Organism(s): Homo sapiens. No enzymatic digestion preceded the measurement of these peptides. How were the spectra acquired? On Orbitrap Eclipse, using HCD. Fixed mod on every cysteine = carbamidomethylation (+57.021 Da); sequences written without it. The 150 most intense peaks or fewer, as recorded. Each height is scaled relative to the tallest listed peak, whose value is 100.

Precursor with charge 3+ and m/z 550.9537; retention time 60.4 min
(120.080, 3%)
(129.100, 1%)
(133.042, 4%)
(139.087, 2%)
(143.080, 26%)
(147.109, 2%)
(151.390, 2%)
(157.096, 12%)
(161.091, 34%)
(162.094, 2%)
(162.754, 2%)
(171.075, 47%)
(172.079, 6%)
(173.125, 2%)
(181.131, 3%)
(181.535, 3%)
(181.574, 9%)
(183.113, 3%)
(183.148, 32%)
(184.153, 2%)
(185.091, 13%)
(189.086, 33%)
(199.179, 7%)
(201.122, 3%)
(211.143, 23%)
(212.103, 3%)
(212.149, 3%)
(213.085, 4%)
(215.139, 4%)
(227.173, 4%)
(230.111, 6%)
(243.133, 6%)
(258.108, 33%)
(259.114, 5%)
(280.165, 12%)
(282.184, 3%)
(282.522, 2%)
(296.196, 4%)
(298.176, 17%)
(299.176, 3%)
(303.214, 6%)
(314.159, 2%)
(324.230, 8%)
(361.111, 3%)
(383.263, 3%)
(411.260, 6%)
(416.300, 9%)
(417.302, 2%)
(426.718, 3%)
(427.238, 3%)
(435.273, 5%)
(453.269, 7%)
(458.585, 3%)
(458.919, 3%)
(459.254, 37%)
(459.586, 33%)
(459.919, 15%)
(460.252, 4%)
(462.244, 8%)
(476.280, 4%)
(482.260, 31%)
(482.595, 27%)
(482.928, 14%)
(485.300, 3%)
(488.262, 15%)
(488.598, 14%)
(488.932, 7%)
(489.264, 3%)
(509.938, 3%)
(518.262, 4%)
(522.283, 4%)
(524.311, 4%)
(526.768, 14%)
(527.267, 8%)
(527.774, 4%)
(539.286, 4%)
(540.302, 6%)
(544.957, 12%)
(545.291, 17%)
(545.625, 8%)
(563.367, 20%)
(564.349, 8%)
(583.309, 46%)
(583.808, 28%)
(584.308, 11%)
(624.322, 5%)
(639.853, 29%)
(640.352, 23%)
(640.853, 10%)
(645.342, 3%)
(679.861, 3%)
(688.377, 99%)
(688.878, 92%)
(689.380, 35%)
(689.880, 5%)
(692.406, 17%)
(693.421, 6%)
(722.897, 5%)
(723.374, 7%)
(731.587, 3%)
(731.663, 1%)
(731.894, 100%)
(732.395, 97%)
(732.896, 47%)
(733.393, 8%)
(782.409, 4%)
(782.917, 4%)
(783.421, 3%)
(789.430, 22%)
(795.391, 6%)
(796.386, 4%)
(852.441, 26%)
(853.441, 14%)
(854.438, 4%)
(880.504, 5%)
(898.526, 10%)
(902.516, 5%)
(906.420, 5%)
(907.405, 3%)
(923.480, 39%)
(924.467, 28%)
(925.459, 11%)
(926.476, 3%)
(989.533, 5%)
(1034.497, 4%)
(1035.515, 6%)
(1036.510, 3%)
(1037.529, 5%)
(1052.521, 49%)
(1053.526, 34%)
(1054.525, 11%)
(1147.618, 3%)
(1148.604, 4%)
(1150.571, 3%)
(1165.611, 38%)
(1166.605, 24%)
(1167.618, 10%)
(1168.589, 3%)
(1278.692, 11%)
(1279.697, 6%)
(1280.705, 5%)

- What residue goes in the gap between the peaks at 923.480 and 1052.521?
  The gap equals 129.041 and corresponds to glutamate (E), which has a residue mass of 129.043.

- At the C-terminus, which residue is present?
  Lysine, i.e. K.

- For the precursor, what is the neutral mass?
  Result 1649.839 Da; calc: (m/z − 1.00728) × 3.

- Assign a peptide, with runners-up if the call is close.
  STSPLLEACEFLRK, 0.99

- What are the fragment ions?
  731.89 y12(2+); 688.38 y11(2+); 732.40 y12(2+)+i; 688.88 y11(2+)+i; 1052.52 y8; 732.90 y12(2+)+2i; 171.08 b2-H2O; 583.31 y9(2+); 923.48 y7; 1165.61 y9; 459.25 y11(3+); 689.38 y11(2+)+2i; 161.09 a2; 1053.53 y8+i; 258.11 b3-H2O; 459.59 y11(3+)+i; 189.09 b2; 183.15 int(PL-CO); 639.85 y10(2+); 583.81 y9(2+)+i; 852.44 y6; 1166.61 y9+i; 211.14 int(PL); 640.35 y10(2+)+i; 563.37 y4; 298.18 int(SPL); 545.29 parent-NH3(3+); 692.41 y5; 459.92 y11(3+)+2i; 488.26 y12(3+); 853.44 y6+i; 526.77 y8(2+); 488.60 y12(3+)+i; 185.09 int(SP); 280.17 int(SPL-H2O); 544.96 parent-H2O(3+); 1278.69 y10; 1054.53 y8+2i; 584.31 y9(2+)+2i; 640.85 y10(2+)+2i; 1167.62 y9+2i; 416.30 y3; 545.63 parent-NH3(3+)+i; 527.27 y8(2+)+i; 462.24 y7(2+); 324.23 int(PLL); 733.39 y12(2+)+3i; 453.27 int(PLLE); 723.37 y12-NH3(2+); 488.93 y12(3+)+2i; 1279.70 y10+i; 303.21 y2; 243.13 int(LE); 172.08 b2-H2O+i; 411.26 int(SPLL); 689.88 y11(2+)+3i; 1280.71 y10+2i; 722.90 y12-H2O(2+); 259.11 b3-H2O+i; 782.92 y13(2+)+i; 782.41 y13(2+); 133.04 imm. C(cam); 460.25 y11(3+)+3i; 527.77 y8(2+)+2i; 854.44 y6+2i; 524.31 int(PLLEA); 1034.50 y8-H2O; 215.14 int(LE-CO); 679.86 y11-NH3(2+); 426.72 y6(2+); 783.42 y13(2+)+2i; 212.15 int(PL)+i; 299.18 int(SPL)+i; 282.18 y4(2+); 120.08 imm. F; 489.26 y12(3+)+3i; 417.30 y3+i; 162.09 a2+i; 184.15 int(PL-CO)+i